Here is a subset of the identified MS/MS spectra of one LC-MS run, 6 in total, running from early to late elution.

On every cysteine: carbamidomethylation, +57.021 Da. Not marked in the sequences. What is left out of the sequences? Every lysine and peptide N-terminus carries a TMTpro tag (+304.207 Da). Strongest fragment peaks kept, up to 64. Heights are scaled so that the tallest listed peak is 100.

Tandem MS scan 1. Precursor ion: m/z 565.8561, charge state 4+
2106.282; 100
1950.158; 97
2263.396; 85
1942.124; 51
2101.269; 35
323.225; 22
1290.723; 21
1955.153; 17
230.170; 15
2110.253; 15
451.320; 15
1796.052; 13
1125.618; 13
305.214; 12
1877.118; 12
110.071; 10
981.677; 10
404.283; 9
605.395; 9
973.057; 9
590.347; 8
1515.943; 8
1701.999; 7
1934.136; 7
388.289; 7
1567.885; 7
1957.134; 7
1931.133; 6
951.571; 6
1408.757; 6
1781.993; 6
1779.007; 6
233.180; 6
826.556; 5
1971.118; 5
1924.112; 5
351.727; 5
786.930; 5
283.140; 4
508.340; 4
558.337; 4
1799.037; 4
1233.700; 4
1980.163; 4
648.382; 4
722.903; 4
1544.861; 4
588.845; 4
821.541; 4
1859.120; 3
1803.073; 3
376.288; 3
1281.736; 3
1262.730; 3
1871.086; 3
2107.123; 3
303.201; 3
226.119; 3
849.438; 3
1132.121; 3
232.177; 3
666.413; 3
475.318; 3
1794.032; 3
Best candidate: VADEEKPKK (probable)
Bond coverage: 4 of 8
Stretches of unproven order: E4-K8
Explained peaks:
2106.282; 100 [unknown]
1950.158; 97 [unknown]
2263.396; 85 [unknown]
1942.124; 51 [unknown]
2101.269; 35 [unknown]
323.225; 22 [unknown]
1290.723; 21 [unknown]
1955.153; 17 [unknown]
230.170; 15 [unknown]
2110.253; 15 [unknown]
451.320; 15 [y1]
1796.052; 13 [unknown]
1125.618; 13 [unknown]
305.214; 12 [whole tag]
1877.118; 12 [unknown]
110.071; 10 [unknown]
981.677; 10 [unknown]
404.283; 9 [b1]
605.395; 9 [unknown]
973.057; 9 [unknown]
590.347; 8 [b3]
1515.943; 8 [unknown]
1701.999; 7 [unknown]
1934.136; 7 [unknown]
388.289; 7 [unknown]
1567.885; 7 [unknown]
1957.134; 7 [unknown]
1931.133; 6 [unknown]
951.571; 6 [unknown]
1408.757; 6 [unknown]
1781.993; 6 [unknown]
1779.007; 6 [unknown]
233.180; 6 [unknown]
826.556; 5 [unknown]
1971.118; 5 [unknown]
1924.112; 5 [unknown]
351.727; 5 [unknown]
786.930; 5 [unknown]
283.140; 4 [unknown]
508.340; 4 [unknown]
558.337; 4 [unknown]
1799.037; 4 [unknown]
1233.700; 4 [unknown]
1980.163; 4 [unknown]
648.382; 4 [unknown]
722.903; 4 [unknown]
1544.861; 4 [unknown]
588.845; 4 [unknown]
821.541; 4 [unknown]
1859.120; 3 [unknown]
1803.073; 3 [unknown]
376.288; 3 [a1]
1281.736; 3 [unknown]
1262.730; 3 [b6-H2O]
1871.086; 3 [unknown]
2107.123; 3 [unknown]
303.201; 3 [unknown]
226.119; 3 [unknown]
849.438; 3 [unknown]
1132.121; 3 [unknown]
232.177; 3 [unknown]
666.413; 3 [unknown]
475.318; 3 [b2]
1794.032; 3 [unknown]

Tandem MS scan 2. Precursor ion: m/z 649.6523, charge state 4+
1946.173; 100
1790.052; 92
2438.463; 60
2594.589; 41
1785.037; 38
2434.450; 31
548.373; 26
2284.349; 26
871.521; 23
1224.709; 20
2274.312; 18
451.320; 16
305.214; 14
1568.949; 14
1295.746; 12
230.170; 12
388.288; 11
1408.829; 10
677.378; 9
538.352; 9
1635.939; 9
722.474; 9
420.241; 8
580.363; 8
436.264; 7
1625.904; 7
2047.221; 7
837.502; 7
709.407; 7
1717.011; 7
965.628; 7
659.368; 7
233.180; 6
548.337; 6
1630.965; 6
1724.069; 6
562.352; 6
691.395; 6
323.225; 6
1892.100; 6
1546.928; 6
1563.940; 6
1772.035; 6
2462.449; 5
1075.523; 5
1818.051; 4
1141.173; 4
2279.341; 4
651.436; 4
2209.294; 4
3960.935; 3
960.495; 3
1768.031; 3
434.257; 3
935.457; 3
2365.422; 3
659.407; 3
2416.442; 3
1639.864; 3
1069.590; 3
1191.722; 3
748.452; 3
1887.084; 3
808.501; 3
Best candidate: EVKPETKPPEPK (probable)
Bond coverage: 6 of 11
Stretches of unproven order: V2-K3, P4-E5, T6-K7, P8-E10
Explained peaks:
1946.173; 100 [unknown]
1790.052; 92 [unknown]
2438.463; 60 [unknown]
2594.589; 41 [unknown]
1785.037; 38 [unknown]
2434.450; 31 [unknown]
548.373; 26 [y2]
2284.349; 26 [unknown]
871.521; 23 [y5]
1224.709; 20 [unknown]
2274.312; 18 [unknown]
451.320; 16 [y1]
305.214; 14 [whole tag]
1568.949; 14 [unknown]
1295.746; 12 [unknown]
230.170; 12 [unknown]
388.288; 11 [unknown]
1408.829; 10 [unknown]
677.378; 9 [unknown]
538.352; 9 [unknown]
1635.939; 9 [unknown]
722.474; 9 [unknown]
420.241; 8 [unknown]
580.363; 8 [unknown]
436.264; 7 [y5^2]
1625.904; 7 [unknown]
2047.221; 7 [unknown]
837.502; 7 [unknown]
709.407; 7 [unknown]
1717.011; 7 [unknown]
965.628; 7 [b3]
659.368; 7 [unknown]
233.180; 6 [unknown]
548.337; 6 [unknown]
1630.965; 6 [y9]
1724.069; 6 [unknown]
562.352; 6 [unknown]
691.395; 6 [unknown]
323.225; 6 [unknown]
1892.100; 6 [unknown]
1546.928; 6 [unknown]
1563.940; 6 [unknown]
1772.035; 6 [unknown]
2462.449; 5 [unknown]
1075.523; 5 [unknown]
1818.051; 4 [unknown]
1141.173; 4 [unknown]
2279.341; 4 [unknown]
651.436; 4 [unknown]
2209.294; 4 [unknown]
3960.935; 3 [unknown]
960.495; 3 [unknown]
1768.031; 3 [unknown]
434.257; 3 [b1]
935.457; 3 [unknown]
2365.422; 3 [unknown]
659.407; 3 [y3-H2O]
2416.442; 3 [unknown]
1639.864; 3 [unknown]
1069.590; 3 [unknown]
1191.722; 3 [b5]
748.452; 3 [unknown]
1887.084; 3 [unknown]
808.501; 3 [unknown]

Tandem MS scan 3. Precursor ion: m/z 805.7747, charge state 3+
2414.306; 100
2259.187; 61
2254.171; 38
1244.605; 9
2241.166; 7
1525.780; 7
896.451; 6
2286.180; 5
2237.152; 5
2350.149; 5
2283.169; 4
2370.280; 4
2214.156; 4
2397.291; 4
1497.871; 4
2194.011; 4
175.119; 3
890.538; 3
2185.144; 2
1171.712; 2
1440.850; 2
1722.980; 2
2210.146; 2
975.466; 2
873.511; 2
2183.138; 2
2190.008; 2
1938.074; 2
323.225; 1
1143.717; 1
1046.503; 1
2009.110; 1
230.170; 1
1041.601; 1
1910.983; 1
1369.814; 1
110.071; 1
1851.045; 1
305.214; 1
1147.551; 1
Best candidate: SITQRPALPTAGPQQSAMTR (secure)
Bond coverage: 12 of 19
Stretches of unproven order: S1-I2, T3-R5, P6-L8, P13-Q14, M18-T19
Explained peaks:
2414.306; 100 [unknown]
2259.187; 61 [unknown]
2254.171; 38 [unknown]
1244.605; 9 [y12]
2241.166; 7 [unknown]
1525.780; 7 [y15]
896.451; 6 [unknown]
2286.180; 5 [unknown]
2237.152; 5 [unknown]
2350.149; 5 [unknown]
2283.169; 4 [unknown]
2370.280; 4 [unknown]
2214.156; 4 [unknown]
2397.291; 4 [unknown]
1497.871; 4 [b12]
2194.011; 4 [unknown]
175.119; 3 [y1]
890.538; 3 [b5]
2185.144; 2 [unknown]
1171.712; 2 [b8]
1440.850; 2 [b11]
1722.980; 2 [b14]
2210.146; 2 [unknown]
975.466; 2 [y9]
873.511; 2 [b5-NH3]
2183.138; 2 [unknown]
2190.008; 2 [unknown]
1938.074; 2 [b16]
323.225; 1 [unknown]
1143.717; 1 [a8]
1046.503; 1 [y10]
2009.110; 1 [b17]
230.170; 1 [unknown]
1041.601; 1 [b7-NH3]
1910.983; 1 [y18]
1369.814; 1 [b10]
110.071; 1 [unknown]
1851.045; 1 [b15]
305.214; 1 [whole tag]
1147.551; 1 [y11]

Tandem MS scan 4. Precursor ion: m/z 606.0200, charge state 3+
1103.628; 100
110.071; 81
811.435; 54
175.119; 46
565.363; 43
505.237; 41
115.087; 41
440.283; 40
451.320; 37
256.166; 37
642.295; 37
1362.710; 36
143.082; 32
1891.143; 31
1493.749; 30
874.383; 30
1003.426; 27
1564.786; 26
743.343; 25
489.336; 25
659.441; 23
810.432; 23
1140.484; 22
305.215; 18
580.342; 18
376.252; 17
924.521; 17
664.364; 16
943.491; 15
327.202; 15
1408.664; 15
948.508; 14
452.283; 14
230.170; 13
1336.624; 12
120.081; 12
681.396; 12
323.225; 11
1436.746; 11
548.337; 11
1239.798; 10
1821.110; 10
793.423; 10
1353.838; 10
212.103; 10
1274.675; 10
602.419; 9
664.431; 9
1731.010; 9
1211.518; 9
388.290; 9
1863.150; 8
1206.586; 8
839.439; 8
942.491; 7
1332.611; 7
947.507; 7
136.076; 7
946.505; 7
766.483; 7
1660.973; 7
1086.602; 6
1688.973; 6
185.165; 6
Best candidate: FQTEIQTVNK (probable)
Bond coverage: 7 of 9
Stretches of unproven order: I5-T7
Explained peaks:
1103.628; 100 [unknown]
110.071; 81 [unknown]
811.435; 54 [unknown]
175.119; 46 [unknown]
565.363; 43 [y2]
505.237; 41 [unknown]
115.087; 41 [unknown]
440.283; 40 [unknown]
451.320; 37 [y1]
256.166; 37 [unknown]
642.295; 37 [unknown]
1362.710; 36 [unknown]
143.082; 32 [unknown]
1891.143; 31 [unknown]
1493.749; 30 [unknown]
874.383; 30 [unknown]
1003.426; 27 [unknown]
1564.786; 26 [unknown]
743.343; 25 [unknown]
489.336; 25 [unknown]
659.441; 23 [unknown]
810.432; 23 [b4]
1140.484; 22 [unknown]
305.215; 18 [whole tag]
580.342; 18 [b2]
376.252; 17 [unknown]
924.521; 17 [unknown]
664.364; 16 [b3-NH3]
943.491; 15 [unknown]
327.202; 15 [unknown]
1408.664; 15 [unknown]
948.508; 14 [unknown]
452.283; 14 [b1]
230.170; 13 [unknown]
1336.624; 12 [unknown]
120.081; 12 [imm. F]
681.396; 12 [b3]
323.225; 11 [unknown]
1436.746; 11 [unknown]
548.337; 11 [y2-NH3]
1239.798; 10 [unknown]
1821.110; 10 [unknown]
793.423; 10 [unknown]
1353.838; 10 [unknown]
212.103; 10 [unknown]
1274.675; 10 [unknown]
602.419; 9 [unknown]
664.431; 9 [y3]
1731.010; 9 [unknown]
1211.518; 9 [unknown]
388.290; 9 [unknown]
1863.150; 8 [unknown]
1206.586; 8 [unknown]
839.439; 8 [unknown]
942.491; 7 [unknown]
1332.611; 7 [unknown]
947.507; 7 [unknown]
136.076; 7 [unknown]
946.505; 7 [unknown]
766.483; 7 [unknown]
1660.973; 7 [unknown]
1086.602; 6 [unknown]
1688.973; 6 [unknown]
185.165; 6 [unknown]

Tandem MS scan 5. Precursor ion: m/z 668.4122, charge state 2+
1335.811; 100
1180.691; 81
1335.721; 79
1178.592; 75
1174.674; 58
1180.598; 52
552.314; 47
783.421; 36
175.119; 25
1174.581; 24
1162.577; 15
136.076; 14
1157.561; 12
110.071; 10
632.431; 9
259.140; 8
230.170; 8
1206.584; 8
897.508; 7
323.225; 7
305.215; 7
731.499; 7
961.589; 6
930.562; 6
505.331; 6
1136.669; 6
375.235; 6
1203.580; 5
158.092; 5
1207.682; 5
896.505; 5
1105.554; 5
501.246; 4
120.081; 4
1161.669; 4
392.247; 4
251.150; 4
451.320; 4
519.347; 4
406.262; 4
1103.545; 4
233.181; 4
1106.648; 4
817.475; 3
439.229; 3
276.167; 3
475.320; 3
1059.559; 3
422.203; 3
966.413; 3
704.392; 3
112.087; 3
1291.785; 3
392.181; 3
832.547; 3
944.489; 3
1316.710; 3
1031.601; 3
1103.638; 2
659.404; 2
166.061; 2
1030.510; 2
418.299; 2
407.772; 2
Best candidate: TLLVTEVTR (probable)
Bond coverage: 8 of 8
Stretches of unproven order: none
Explained peaks:
1335.811; 100 [parent]
1180.691; 81 [unknown]
1335.721; 79 [unknown]
1178.592; 75 [unknown]
1174.674; 58 [unknown]
1180.598; 52 [unknown]
552.314; 47 [unknown]
783.421; 36 [unknown]
175.119; 25 [y1]
1174.581; 24 [unknown]
1162.577; 15 [unknown]
136.076; 14 [unknown]
1157.561; 12 [unknown]
110.071; 10 [unknown]
632.431; 9 [b3]
259.140; 8 [y2-NH3]
230.170; 8 [unknown]
1206.584; 8 [unknown]
897.508; 7 [unknown]
323.225; 7 [unknown]
305.215; 7 [whole tag]
731.499; 7 [b4]
961.589; 6 [b6]
930.562; 6 [y8]
505.331; 6 [unknown]
1136.669; 6 [unknown]
375.235; 6 [y3]
1203.580; 5 [unknown]
158.092; 5 [y1-NH3]
1207.682; 5 [unknown]
896.505; 5 [unknown]
1105.554; 5 [unknown]
501.246; 4 [unknown]
120.081; 4 [unknown]
1161.669; 4 [unknown]
392.247; 4 [unknown]
251.150; 4 [unknown]
451.320; 4 [unknown]
519.347; 4 [b2]
406.262; 4 [b1]
1103.545; 4 [unknown]
233.181; 4 [unknown]
1106.648; 4 [unknown]
817.475; 3 [y7]
439.229; 3 [unknown]
276.167; 3 [y2]
475.320; 3 [unknown]
1059.559; 3 [unknown]
422.203; 3 [unknown]
966.413; 3 [unknown]
704.392; 3 [y6]
112.087; 3 [imm. R-NH3]
1291.785; 3 [unknown]
392.181; 3 [unknown]
832.547; 3 [b5]
944.489; 3 [unknown]
1316.710; 3 [unknown]
1031.601; 3 [unknown]
1103.638; 2 [unknown]
659.404; 2 [parent-H2O^2]
166.061; 2 [unknown]
1030.510; 2 [unknown]
418.299; 2 [unknown]
407.772; 2 [unknown]
Likely interfering peptide: SLYDLYTR (2+, m/z 667.87): y3 439.23, b2 505.33, y4 552.31, b4 783.42, b5 896.51

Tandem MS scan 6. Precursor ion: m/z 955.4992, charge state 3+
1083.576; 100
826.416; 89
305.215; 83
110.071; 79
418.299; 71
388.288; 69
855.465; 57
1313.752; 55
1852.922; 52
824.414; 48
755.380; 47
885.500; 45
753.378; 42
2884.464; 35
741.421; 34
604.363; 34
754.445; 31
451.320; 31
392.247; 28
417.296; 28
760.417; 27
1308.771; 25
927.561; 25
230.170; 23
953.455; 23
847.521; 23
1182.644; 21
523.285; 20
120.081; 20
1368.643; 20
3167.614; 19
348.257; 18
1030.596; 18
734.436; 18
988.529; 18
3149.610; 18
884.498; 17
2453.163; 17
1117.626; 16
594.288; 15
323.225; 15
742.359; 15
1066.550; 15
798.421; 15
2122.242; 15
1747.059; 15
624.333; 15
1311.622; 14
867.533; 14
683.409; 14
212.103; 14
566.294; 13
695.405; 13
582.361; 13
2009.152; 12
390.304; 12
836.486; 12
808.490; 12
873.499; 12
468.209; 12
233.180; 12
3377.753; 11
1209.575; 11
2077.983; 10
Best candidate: GDSPVIDCYGPFSGQLIATMK (probable)
Bond coverage: 10 of 20
Stretches of unproven order: G1-V5, C8-Y9, P11-L16
Explained peaks:
1083.576; 100 [unknown]
826.416; 89 [unknown]
305.215; 83 [whole tag]
110.071; 79 [unknown]
418.299; 71 [unknown]
388.288; 69 [unknown]
855.465; 57 [unknown]
1313.752; 55 [unknown]
1852.922; 52 [unknown]
824.414; 48 [unknown]
755.380; 47 [unknown]
885.500; 45 [unknown]
753.378; 42 [unknown]
2884.464; 35 [unknown]
741.421; 34 [unknown]
604.363; 34 [unknown]
754.445; 31 [y4]
451.320; 31 [y1]
392.247; 28 [unknown]
417.296; 28 [unknown]
760.417; 27 [b5]
1308.771; 25 [unknown]
927.561; 25 [unknown]
230.170; 23 [unknown]
953.455; 23 [unknown]
847.521; 23 [unknown]
1182.644; 21 [unknown]
523.285; 20 [unknown]
120.081; 20 [imm. F]
1368.643; 20 [b10]
3167.614; 19 [unknown]
348.257; 18 [unknown]
1030.596; 18 [unknown]
734.436; 18 [unknown]
988.529; 18 [b7]
3149.610; 18 [unknown]
884.498; 17 [unknown]
2453.163; 17 [unknown]
1117.626; 16 [unknown]
594.288; 15 [unknown]
323.225; 15 [unknown]
742.359; 15 [unknown]
1066.550; 15 [unknown]
798.421; 15 [unknown]
2122.242; 15 [unknown]
1747.059; 15 [unknown]
624.333; 15 [unknown]
1311.622; 14 [b9]
867.533; 14 [y5]
683.409; 14 [y3]
212.103; 14 [unknown]
566.294; 13 [unknown]
695.405; 13 [unknown]
582.361; 13 [y2]
2009.152; 12 [unknown]
390.304; 12 [unknown]
836.486; 12 [unknown]
808.490; 12 [unknown]
873.499; 12 [b6]
468.209; 12 [unknown]
233.180; 12 [unknown]
3377.753; 11 [unknown]
1209.575; 11 [unknown]
2077.983; 10 [unknown]

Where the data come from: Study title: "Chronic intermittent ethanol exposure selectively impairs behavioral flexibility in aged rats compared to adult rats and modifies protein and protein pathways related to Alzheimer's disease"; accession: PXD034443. The sample was sourced from Rattus norvegicus. The sample: material: hippocampus; time: young adult (8 weeks old at start); tmt mix: ethanol gavage and water gavage rats; fraction: 7. The proteins had been digested by trypsin. The mass spectrometer used for acquisition was Q Exactive HF.